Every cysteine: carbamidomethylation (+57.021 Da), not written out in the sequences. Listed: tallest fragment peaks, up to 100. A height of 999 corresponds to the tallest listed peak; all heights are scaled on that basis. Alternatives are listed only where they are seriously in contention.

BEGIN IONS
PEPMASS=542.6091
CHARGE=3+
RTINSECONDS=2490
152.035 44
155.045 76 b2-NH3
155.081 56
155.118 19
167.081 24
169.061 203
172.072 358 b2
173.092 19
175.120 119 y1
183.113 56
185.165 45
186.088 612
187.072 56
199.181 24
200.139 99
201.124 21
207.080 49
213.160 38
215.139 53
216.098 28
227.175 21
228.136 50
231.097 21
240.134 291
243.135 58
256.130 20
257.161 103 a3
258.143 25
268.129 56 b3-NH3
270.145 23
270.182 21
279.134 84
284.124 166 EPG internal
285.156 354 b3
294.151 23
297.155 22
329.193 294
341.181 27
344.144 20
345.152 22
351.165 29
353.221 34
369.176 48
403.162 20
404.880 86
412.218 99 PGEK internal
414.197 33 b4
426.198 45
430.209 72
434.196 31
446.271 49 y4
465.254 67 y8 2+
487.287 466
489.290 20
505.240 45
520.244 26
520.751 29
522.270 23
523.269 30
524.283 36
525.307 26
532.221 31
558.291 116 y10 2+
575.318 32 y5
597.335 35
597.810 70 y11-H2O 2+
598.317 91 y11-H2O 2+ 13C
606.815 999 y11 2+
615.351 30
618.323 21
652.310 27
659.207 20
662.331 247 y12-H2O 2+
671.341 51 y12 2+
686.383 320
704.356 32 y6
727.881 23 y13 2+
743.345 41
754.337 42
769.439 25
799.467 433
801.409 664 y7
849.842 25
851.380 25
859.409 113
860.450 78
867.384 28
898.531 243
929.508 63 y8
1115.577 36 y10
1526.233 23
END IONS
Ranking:
1. GNIEPGEKPEETAVR [confident]
Calculated monoisotopic mass: 1624.8057 Da
Error: -0.1 ppm
Share of listed intensity explained: 43%
Bonds covered: 10 of 14
From protein: AP4A hydrolase (apfA, O66548)
Location: 32-46
Taxon: Aquifex aeolicus
Neutral mass: 1624.805 Da
Further peaks fit a co-eluting peptide: GQVLAQPGSVK, 2+, precursor 542.31. Ions: b2 186.09, y5 487.29, b6 597.34, y6 615.35, y7 686.38, y8 799.47, y9 898.53

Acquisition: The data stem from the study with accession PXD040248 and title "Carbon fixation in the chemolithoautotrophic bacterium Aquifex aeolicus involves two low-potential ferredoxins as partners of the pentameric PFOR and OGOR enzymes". The sample is from Aquifex aeolicus. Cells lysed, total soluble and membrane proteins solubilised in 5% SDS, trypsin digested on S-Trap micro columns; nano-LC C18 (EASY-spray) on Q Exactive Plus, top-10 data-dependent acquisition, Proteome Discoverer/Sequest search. The sample: strain: VF5; material: cells; medium: SME mineral medium with thiosulfate under H2/CO2; time: late exponential phase; extract: total protein extract (5% SDS), S-Trap digestion. Cleavage enzyme: trypsin. Fragmentation = HCD.